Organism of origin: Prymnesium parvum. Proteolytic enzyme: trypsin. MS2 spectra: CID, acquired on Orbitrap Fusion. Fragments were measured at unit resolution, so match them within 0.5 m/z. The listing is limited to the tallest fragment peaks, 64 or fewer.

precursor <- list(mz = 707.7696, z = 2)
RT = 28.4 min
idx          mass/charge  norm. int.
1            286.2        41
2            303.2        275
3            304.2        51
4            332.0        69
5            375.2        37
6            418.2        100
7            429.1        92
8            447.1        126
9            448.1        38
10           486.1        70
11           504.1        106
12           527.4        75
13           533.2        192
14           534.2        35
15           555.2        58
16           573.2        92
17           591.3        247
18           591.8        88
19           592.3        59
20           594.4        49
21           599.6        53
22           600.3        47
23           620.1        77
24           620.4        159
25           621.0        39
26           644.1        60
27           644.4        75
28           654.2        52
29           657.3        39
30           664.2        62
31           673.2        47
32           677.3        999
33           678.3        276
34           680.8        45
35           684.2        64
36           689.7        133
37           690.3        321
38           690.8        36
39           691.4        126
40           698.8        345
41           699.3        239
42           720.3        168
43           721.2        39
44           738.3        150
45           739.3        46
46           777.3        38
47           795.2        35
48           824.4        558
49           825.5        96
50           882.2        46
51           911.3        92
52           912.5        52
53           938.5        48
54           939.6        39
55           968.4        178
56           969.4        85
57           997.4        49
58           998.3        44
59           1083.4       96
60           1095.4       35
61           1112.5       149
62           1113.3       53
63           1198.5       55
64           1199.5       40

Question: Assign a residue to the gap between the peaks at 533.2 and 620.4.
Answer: A gap of 87.2 fits serine (S), residue mass 87.0.

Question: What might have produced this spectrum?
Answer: TDDDGSFGSDDQR 0.99

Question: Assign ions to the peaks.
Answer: 286.2 y2-NH3 | 303.2 y2 | 332.0 b3 | 418.2 y3 | 429.1 b4-H2O | 447.1 b4 | 448.1 b4 isotope | 486.1 b5-H2O | 504.1 b5 | 533.2 y4 | 534.2 y4 isotope | 573.2 b6-H2O | 591.3 b6 | 620.4 y5 | 657.3 y12^2+ | 677.3 y6 | 678.3 y6 isotope | 698.8 parent-H2O^2+ | 720.3 b7-H2O | 721.2 b7-H2O isotope | 738.3 b7 | 739.3 b7 isotope | 777.3 b8-H2O | 795.2 b8 | 824.4 y7 | 825.5 y7 isotope | 882.2 b9 | 911.3 y8 | 912.5 y8 isotope | 968.4 y9 | 969.4 y9 isotope | 997.4 b10 | 1083.4 y10 | 1112.5 b11 | 1113.3 b11 isotope | 1198.5 y11 | 1199.5 y11 isotope

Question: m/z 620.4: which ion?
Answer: At m/z 620.4: y5, corresponding to the last 5 residues (SDDQR), charge 1+.

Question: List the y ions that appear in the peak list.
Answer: y2, y3, y4, y5, y6, y7, y8, y9, y10, y11 and y12.

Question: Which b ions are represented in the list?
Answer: b3, b4, b5, b6, b7, b8, b9, b10 and b11.

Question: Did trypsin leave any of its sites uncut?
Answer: No site was missed.